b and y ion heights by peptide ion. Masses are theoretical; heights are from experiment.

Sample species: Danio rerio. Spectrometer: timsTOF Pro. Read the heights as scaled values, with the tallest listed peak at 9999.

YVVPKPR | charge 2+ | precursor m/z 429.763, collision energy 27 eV
- 263.1390 [9999] = b2
- 272.1717 [1097] = y2
- 400.2667 [4511] = y3
- 497.3195 [7558] = y4
- 596.3879 [7680] = y5
- 695.4563 [8168] = y6

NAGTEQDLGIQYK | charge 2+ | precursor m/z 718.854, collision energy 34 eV
- 243.1088 [2282] = b3
- 310.1761 [7280] = y2
- 344.1565 [5869] = b4
- 438.2347 [9999] = y3
- 473.1991 [6303] = b5
- 551.3188 [6196] = y4
- 601.2576 [5976] = b6
- 608.3402 [8261] = y5
- 716.2845 [4238] = b7
- 721.4243 [5219] = y6
- 836.4512 [6957] = y7
- 886.3901 [2717] = b9
- 964.5098 [5654] = y8
- 999.4742 [4890] = b10
- 1093.5524 [1305] = y9
- 1127.5327 [2174] = b11
- 1194.6001 [3479] = y10
- 1251.6216 [1196] = y11

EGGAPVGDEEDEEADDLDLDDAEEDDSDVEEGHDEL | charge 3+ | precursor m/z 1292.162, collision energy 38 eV
- 315.1299 [5999] = b4
- 376.1714 [1500] = y3
- 511.2511 [3831] = b6
- 513.2303 [3499] = y4
- 570.2518 [6998] = y5
- 683.2995 [1666] = b8
- 699.2944 [8997] = y6
- 809.3054 [6829] = y14++
- 828.3370 [4332] = y7
- 902.3374 [9329] = y16++
- 941.3847 [1500] = b10
- 959.8509 [7167] = y17++
- 1016.3929 [9667] = y18++
- 1042.4324 [6497] = y9
- 1073.9064 [9498] = y19++
- 1129.4644 [3499] = y10
- 1130.4484 [9999] = y20++
- 1187.9619 [1666] = y21++
- 1245.4753 [3831] = y22++
- 1314.4968 [4000] = b13
- 1488.5609 [1500] = y13

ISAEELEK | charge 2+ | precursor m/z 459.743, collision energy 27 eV
- 272.1605 [3288] = b3
- 276.1554 [1908] = y2
- 389.2395 [2829] = y3
- 518.2820 [4406] = y4
- 530.2457 [3354] = b5
- 643.3297 [1514] = b6
- 647.3246 [2434] = y5
- 718.3618 [4538] = y6
- 805.3938 [9999] = y7

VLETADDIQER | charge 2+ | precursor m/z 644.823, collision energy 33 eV
- 213.1598 [2359] = b2
- 304.1616 [9999] = y2
- 342.2024 [3034] = b3
- 432.2201 [3371] = y3
- 443.2500 [4270] = b4
- 514.2872 [1011] = b5
- 545.3042 [4719] = y4
- 629.3141 [1124] = b6
- 660.3311 [4831] = y5
- 744.3410 [1011] = b7
- 775.3581 [6630] = y6
- 846.3952 [6630] = y7
- 947.4429 [8539] = y8
- 1076.4855 [6069] = y9
- 1189.5696 [4157] = y10

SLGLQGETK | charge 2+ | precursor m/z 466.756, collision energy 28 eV
- 248.1605 [4140] = y2
- 258.1448 [5908] = b3
- 371.2289 [1970] = b4
- 377.2031 [2020] = y3
- 434.2245 [9999] = y4
- 562.2831 [5253] = y5
- 675.3672 [1767] = y6
- 732.3887 [9745] = y7
- 845.4727 [1869] = y8

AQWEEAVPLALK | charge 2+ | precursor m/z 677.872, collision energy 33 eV
- 260.1969 [2746] = y2
- 331.2340 [5605] = y3
- 386.1823 [2527] = b3
- 515.2249 [1318] = b4
- 541.3708 [9999] = y5
- 640.4392 [7363] = y6
- 644.2675 [7363] = b5
- 711.4763 [2197] = y7
- 715.3046 [2636] = b6
- 814.3730 [1208] = b7
- 840.5189 [8568] = y8
- 969.5615 [7909] = y9
- 1155.6409 [3955] = y10

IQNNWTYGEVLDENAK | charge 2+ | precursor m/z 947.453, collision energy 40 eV
- 218.1499 [2973] = y2
- 242.1499 [6078] = b2
- 332.1928 [7026] = y3
- 356.1928 [9862] = b3
- 461.2354 [7836] = y4
- 470.2358 [9052] = b4
- 576.2624 [3918] = y5
- 656.3151 [7431] = b5
- 689.3464 [3242] = y6
- 757.3628 [4055] = b6
- 788.4149 [2702] = y7
- 917.4575 [6620] = y8
- 920.4261 [8378] = b7
- 974.4789 [9999] = y9
- 1137.5422 [8647] = y10
- 1238.5900 [4729] = y11

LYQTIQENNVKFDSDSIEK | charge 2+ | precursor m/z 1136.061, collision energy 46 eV
- 276.1554 [5737] = y2
- 277.1547 [3769] = b2
- 405.2133 [9999] = b3
- 476.2715 [4262] = y4
- 506.2609 [4753] = b4
- 591.2985 [1476] = y5
- 619.3450 [7538] = b5
- 678.3304 [7704] = y6
- 747.4036 [1803] = b6
- 793.3574 [1476] = y7
- 876.4462 [1639] = b7
- 940.4258 [4099] = y8
- 1068.5208 [3769] = y9
- 1104.5320 [7050] = b9
- 1167.5892 [1476] = y10
- 1203.6005 [3442] = b10
- 1524.7177 [1639] = y13
- 1593.7908 [2951] = b13

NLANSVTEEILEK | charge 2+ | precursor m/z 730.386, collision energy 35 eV
- 228.1343 [9999] = b2
- 299.1714 [6630] = b3
- 389.2395 [4387] = y3
- 413.2143 [6528] = b4
- 502.3235 [3877] = y4
- 599.3148 [9794] = b6
- 631.3661 [2551] = y5
- 760.4087 [4897] = y6
- 861.4564 [1122] = y7
- 960.5248 [5507] = y8
- 1047.5569 [3366] = y9
- 1161.5997 [5102] = y10
- 1232.6368 [1122] = y11

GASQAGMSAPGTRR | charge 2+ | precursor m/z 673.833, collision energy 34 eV
- 216.0979 [4807] = b3
- 331.2201 [9999] = y2
- 344.1565 [8271] = b4
- 415.1936 [4614] = b5
- 432.2677 [6537] = y3
- 472.2150 [4423] = b6
- 586.3420 [9228] = y5
- 603.2555 [4423] = b7
- 657.3791 [2307] = y6
- 690.2875 [1922] = b8
- 744.4111 [6728] = y7
- 761.3246 [7499] = b9
- 875.4516 [3462] = y8
- 915.3989 [7690] = b11
- 932.4731 [5000] = y9
- 1003.5102 [7690] = y10
- 1016.4466 [2115] = b12
- 1172.5477 [4038] = b13